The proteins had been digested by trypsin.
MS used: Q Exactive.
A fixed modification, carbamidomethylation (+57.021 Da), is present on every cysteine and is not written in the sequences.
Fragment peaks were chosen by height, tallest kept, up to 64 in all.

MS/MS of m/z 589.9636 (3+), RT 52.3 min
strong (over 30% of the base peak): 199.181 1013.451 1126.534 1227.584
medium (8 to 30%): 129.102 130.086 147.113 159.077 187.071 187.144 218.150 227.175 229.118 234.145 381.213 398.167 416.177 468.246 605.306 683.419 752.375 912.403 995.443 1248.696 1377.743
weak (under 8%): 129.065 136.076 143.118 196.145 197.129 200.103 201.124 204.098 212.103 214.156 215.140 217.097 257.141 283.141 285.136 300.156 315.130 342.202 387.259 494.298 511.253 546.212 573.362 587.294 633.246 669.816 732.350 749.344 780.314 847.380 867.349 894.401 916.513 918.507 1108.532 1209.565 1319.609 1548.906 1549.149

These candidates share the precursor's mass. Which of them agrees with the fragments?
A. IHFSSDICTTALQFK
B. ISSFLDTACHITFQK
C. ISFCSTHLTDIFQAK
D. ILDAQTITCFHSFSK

D. Looking at matched b and y ions, we get 1 for A, 3 for B, 3 for C and 12 for D.

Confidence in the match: 0.99
Fragment matches:
1013.451: y8
1227.584: y10
199.181: a2
1126.534: y9
912.403: y7
605.306: y5
468.246: y4
129.102: y1-H2O
752.375: y6
147.113: y1
995.443: y8-H2O
187.144: int(TI-CO)
187.071: int(DA)
227.175: b2
381.213: y3
159.077: int(DA-CO)
130.086: y1-NH3
416.177: int(DAQT)
234.145: y2
229.118: int(LD)
342.202: b3
669.816: y11-NH3 2+
200.103: int(AQ)
315.130: int(DAQ)
546.212: int(TCFH)
197.129: int(TI-H2O)
1209.565: y10-H2O
215.140: int(TI)
587.294: y5-H2O
201.124: int(LD-CO)
894.401: y7-H2O
300.156: int(LDA)
1108.532: y9-H2O
257.141: int(FH-CO)
285.136: int(FH)